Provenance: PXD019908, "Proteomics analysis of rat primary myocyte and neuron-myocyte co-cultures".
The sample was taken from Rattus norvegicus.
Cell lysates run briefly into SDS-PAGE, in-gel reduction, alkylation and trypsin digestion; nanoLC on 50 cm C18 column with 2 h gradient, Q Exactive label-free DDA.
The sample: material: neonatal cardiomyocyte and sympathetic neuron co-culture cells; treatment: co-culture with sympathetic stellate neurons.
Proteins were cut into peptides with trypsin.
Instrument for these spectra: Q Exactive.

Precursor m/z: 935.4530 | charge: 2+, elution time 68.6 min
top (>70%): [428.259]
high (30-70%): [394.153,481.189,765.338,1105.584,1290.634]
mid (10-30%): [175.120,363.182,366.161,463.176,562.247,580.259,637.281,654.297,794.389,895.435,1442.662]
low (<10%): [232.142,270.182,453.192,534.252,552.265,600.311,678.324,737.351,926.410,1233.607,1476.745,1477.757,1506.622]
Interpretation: C[Pyro-carbamidomethyl]LHSVGQPLTGHGDPVGR
Assignment confidence: moderate
Not ruled out: none in contention
Precursor neutral mass: 1868.891 Da
Peak labels: 175.120 is y1+, 232.142 is y2+, 366.161 is a3+, 394.153 is b3+, 428.259 is y4+, 453.192 is a4+, 463.176 is b4-H2O+, 481.189 is b4+, 552.265 is a5+, 562.247 is b5-H2O+, 580.259 is b5+, 600.311 is y6+, 637.281 is b6+, 765.338 is b7+, 794.389 is y8+, 895.435 is y9+, 1105.584 is y11+, 1290.634 is y13+, 1442.662 is b14+, 1476.745 is y15+, 1477.757 is y15+ 13C